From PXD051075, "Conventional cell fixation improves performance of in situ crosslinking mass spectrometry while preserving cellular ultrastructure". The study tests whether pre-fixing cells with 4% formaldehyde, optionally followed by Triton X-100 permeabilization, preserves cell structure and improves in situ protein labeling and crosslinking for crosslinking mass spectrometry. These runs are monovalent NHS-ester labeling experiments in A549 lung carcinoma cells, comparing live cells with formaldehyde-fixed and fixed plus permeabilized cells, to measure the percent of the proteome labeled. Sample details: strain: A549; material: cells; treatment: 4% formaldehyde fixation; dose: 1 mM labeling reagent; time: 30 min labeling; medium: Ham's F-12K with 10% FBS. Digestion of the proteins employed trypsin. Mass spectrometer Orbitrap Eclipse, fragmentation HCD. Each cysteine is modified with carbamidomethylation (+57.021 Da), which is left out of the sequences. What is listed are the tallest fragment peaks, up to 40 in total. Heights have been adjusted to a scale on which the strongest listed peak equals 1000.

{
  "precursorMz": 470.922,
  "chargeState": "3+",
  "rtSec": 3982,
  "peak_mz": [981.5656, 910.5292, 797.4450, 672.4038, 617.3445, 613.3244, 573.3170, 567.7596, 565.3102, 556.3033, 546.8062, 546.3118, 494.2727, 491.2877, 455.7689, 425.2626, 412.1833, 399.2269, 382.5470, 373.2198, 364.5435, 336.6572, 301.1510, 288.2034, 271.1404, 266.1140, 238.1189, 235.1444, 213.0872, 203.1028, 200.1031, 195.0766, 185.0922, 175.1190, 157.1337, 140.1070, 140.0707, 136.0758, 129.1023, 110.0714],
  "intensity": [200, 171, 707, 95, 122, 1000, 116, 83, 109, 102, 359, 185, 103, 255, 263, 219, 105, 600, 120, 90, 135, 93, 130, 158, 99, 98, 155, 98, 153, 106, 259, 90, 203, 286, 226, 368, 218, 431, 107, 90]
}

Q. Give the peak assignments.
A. immonium H at 110.0714; y1 at 175.1190; internal AQ at 200.1031; a2 at 203.1028; b2-H2O at 213.0872; internal AQA at 271.1404; y2 at 288.2034; internal TAQ at 301.1510; y6 2+ at 399.2269; b4-H2O at 412.1833; y3 at 425.2626; y7 2+ at 455.7689; y8 2+ at 491.2877; y9-NH3 2+ at 546.8062; y4 at 556.3033; y5 at 613.3244; y6 at 797.4450; y7 at 910.5292; y8 at 981.5656

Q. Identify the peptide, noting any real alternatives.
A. ETAQAIK[Propionyl]GMHIR (90%)

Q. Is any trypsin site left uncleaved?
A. No missed sites.

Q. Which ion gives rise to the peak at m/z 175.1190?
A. For m/z 175.1190, the assignment is y1: the last residue (R), charge 1+.